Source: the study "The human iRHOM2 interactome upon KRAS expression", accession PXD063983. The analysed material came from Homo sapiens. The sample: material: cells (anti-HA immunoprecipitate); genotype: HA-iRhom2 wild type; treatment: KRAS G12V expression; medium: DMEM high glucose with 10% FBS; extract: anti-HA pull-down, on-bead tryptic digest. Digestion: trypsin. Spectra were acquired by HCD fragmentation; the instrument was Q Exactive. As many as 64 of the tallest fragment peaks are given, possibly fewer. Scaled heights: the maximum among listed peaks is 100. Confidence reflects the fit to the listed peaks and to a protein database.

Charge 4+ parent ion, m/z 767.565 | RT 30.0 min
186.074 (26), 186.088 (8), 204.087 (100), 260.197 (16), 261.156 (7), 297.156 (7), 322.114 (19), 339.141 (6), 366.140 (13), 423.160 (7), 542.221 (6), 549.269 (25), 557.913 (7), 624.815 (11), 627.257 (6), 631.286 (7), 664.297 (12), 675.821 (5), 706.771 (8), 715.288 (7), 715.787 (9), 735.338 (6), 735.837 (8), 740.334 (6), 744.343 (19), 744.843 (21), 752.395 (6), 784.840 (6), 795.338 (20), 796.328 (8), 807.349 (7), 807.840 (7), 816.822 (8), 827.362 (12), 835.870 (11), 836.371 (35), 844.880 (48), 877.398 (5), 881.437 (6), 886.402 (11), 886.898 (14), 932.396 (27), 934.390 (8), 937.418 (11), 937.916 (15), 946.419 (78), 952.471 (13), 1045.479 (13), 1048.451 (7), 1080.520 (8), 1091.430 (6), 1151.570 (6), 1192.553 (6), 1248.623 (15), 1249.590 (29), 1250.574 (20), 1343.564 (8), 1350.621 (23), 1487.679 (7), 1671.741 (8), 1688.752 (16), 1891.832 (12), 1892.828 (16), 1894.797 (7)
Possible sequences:
- SN[+1378.4757]HTGFLHMDC[+57.0215]EIK | 90%
Calculated mass: 3066.2204 Da | Explained intensity: 64% | Bonds covered: 9 of 13 | Protein match: Inactive rhomboid protein 2 (RHBDF2, Q6PJF5) | Residues whose order the peaks leave open: S1-N2, T4-G5, C11-E12, I13-K14
Fragment ions: 186.074 -> ox HexNAc-H2O, 204.087 -> ox HexNAc, 260.197 -> y2+, 322.114 -> b3-NH3+, 339.141 -> b3+, 366.140 -> ox HexHexNAc, 423.160 -> b4-NH3+, 549.269 -> y4+, 627.257 -> b6-NH3+, 631.286 -> Y1+++, 664.297 -> y5+, 675.821 -> y11++, 706.771 -> b12-NH3++, 715.288 -> b12++, 715.787 -> b12++ isotope, 735.338 -> y12-H2O++, 735.837 -> y12-NH3++, 740.334 -> b7-NH3+, 744.343 -> y12++, 744.843 -> y12++ isotope, 795.338 -> y6+, 844.880 -> Y0++, 877.398 -> b8-NH3+, 932.396 -> y7+, 946.419 -> Y1++, 1045.479 -> y8+, 1192.553 -> y9+, 1350.621 -> y11+, 1487.679 -> y12+, 1688.752 -> Y0+, 1891.832 -> Y1+, 1892.828 -> Y1+ isotope